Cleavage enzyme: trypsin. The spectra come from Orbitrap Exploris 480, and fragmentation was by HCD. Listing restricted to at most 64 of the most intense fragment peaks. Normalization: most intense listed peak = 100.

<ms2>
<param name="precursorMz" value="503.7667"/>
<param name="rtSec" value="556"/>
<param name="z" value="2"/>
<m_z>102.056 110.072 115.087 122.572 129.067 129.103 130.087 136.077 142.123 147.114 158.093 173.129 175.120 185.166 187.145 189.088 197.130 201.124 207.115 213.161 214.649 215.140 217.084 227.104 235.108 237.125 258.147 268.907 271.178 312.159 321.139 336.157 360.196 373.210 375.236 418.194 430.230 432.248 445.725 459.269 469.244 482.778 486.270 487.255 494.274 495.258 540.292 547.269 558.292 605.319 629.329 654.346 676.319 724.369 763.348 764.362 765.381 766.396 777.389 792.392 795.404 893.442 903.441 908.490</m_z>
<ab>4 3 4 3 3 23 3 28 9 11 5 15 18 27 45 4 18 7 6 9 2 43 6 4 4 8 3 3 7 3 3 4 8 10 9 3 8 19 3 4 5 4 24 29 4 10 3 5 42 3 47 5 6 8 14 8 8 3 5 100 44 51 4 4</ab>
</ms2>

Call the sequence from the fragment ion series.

The precursor sits at m/z 503.7667 with charge 2+, so the neutral mass is 1005.519 Da.

y ions in order from the C-terminus, measured from water plus a proton (19.018):
y1 147.114: +128.096 = K
y3 373.210: +226.096 = a gap that could be E + P
y4 430.230: +57.020 = G
y5 487.255: +57.025 = G
y6 558.292: +71.037 = A
y7 629.329: +71.037 = A
y8 792.392: +163.063 = Y
y9 893.442: +101.050 = T
Final y -> MH+: 113.08 = L/I

That gives LTYAAGG<gap 226.096>K; these steps do not settle the rest. L stands for leucine or isoleucine, which have the same mass.

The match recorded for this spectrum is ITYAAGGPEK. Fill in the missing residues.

PE accounts for the 226.096 gap (calc. 226.095).
Its calculated mass is 1005.513 Da, and the precursor gives 1005.519.

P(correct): 99%
What each peak is: immonium E = 102.056, internal AG = 129.067, y1-H2O = 129.103, y1-NH3 = 130.087, immonium Y = 136.077, y1 = 147.114, a2 = 187.145, b2-H2O = 197.130, internal YA-CO = 207.115, b2 = 215.140, internal PE = 227.104, internal YA = 235.108, y2-H2O = 258.147, internal TYA = 336.157, b3-H2O = 360.196, y3 = 373.210, y4 = 430.230, y5-H2O = 469.244, y5 = 487.255, prec-NH3++ = 495.258, y6 = 558.292, y7 = 629.329, y8 = 792.392, y9 = 893.442